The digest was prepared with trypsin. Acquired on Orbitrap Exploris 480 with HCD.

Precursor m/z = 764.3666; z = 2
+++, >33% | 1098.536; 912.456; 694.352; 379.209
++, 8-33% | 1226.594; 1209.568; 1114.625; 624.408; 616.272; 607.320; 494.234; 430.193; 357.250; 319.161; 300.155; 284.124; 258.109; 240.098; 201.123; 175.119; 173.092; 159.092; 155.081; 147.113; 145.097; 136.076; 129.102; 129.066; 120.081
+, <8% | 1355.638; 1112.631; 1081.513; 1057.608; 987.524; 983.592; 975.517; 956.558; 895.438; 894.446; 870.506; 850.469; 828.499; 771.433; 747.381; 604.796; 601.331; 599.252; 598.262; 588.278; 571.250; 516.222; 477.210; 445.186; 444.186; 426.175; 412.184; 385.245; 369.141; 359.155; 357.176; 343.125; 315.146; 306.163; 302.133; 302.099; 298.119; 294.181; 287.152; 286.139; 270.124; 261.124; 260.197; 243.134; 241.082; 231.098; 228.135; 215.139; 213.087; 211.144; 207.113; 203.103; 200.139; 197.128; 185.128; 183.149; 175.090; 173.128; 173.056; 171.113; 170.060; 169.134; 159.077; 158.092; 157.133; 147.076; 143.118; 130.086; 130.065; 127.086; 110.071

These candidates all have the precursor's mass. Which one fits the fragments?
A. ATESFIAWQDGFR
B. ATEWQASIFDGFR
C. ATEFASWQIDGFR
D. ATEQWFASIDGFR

D = ATEQWFASIDGFR. b and y ion matches: 7 for A, 9 for B, 8 for C and 13 for D.

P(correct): 99%
Peak assignments:
120.08,Imm-F
145.10,a(2)
155.08,b(2)-H2O
158.09,y(1)-NH3
159.08,internal AS
159.09,Imm-W
173.06,internal DG
173.09,b(2)
173.13,internal SI-CO
175.12,y(1)
201.12,internal SI
203.10,internal TE-CO
213.09,internal TE-H2O
231.10,internal TE
240.10,internal EQ-H2O
258.11,internal EQ
284.12,b(3)-H2O
286.14,internal IDG
287.15,internal QW-CO
302.13,b(3)
315.15,internal QW
359.16,internal TEQ
379.21,y(3)
412.18,b(4)-H2O
426.18,internal EQW-H2O
430.19,b(4)
444.19,internal EQW
477.21,y(4)-NH3
494.23,y(4)
588.28,a(5)
598.26,b(5)-H2O
604.80,y(10)-H2O^2
607.32,y(5)
616.27,b(5)
694.35,y(6)
747.38,y(7)-H2O
894.45,y(8)-H2O
895.44,y(8)-NH3
912.46,y(8)
1081.51,y(9)-NH3
1098.54,y(9)
1209.57,y(10)-NH3
1226.59,y(10)
1355.64,y(11)